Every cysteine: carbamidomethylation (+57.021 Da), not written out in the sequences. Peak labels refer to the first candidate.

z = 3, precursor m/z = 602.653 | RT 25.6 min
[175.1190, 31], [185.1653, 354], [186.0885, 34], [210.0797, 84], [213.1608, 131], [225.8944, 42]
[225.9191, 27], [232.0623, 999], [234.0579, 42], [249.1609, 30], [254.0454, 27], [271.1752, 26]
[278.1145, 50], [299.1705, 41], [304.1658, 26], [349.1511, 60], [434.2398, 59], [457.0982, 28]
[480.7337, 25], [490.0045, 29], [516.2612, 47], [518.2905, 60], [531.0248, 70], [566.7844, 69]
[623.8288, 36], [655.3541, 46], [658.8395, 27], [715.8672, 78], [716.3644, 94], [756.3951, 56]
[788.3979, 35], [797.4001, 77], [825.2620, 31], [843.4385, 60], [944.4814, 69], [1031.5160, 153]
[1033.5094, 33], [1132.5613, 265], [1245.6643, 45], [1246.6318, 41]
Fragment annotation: y1 +R = 175.1190; y2 +E = 304.1658; y4 +TI = 518.2905; y5 +H = 655.3541; y6 +T = 756.3951; y7 +S = 843.4385; y8 +T = 944.4814; y9 +S = 1031.5160; y9(2+) = 516.2612; y10 +T = 1132.5613; y10(2+) = 566.7844; y12(2+) +AL = 658.8395; y14(2+) +GG = 715.8672; y15(2+) +Y = 797.4001; b2 +VL = 213.1608; y15-H2O(2+) = 788.3979; a2 = 185.1653; int(GGA) = 186.0885; int(YGG) = 278.1145; int(GGAL) = 299.1705; int(YGGA) = 349.1511; y14(2+) iso1 = 716.3644
Match: VLYGGALTSTSTHTIER
Posterior probability: 0.99
Could also be: none
Modified residues: none
Molecular formula: C78H128N22O27
Calculated monoisotopic mass: 1804.9319 Da
Intensity explained: 53%
Bond coverage: 12 of 16
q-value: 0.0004
Residues the ladder does not order: V1-L2, A6-L7, T14-I15

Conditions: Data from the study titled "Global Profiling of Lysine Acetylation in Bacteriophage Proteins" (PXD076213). The sample was digested using trypsin. Spectra were recorded on Q Exactive HF using HCD fragmentation.